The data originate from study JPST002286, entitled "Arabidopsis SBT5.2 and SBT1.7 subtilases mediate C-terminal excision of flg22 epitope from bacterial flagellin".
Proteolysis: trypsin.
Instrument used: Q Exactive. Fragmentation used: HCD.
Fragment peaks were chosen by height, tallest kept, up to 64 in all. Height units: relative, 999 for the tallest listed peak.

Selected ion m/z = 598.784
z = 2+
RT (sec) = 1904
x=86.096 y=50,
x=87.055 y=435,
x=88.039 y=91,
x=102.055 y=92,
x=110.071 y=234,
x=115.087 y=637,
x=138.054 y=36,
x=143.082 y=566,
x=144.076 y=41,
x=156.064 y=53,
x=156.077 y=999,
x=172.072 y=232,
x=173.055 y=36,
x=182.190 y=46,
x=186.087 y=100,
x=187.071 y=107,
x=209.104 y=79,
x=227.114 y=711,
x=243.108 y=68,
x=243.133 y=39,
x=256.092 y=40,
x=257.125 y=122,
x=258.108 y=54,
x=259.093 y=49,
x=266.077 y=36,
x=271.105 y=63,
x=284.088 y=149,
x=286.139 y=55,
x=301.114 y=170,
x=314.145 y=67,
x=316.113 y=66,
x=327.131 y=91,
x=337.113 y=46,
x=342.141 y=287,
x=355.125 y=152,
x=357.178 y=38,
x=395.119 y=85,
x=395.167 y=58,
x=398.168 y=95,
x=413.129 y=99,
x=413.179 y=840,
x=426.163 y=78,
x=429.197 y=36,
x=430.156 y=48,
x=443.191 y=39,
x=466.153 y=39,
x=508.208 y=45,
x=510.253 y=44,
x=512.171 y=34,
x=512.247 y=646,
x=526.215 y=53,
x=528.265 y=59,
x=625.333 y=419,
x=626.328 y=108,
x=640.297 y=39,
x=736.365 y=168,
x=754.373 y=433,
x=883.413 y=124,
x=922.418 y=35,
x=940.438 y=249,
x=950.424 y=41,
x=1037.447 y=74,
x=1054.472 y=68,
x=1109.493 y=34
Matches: no confident match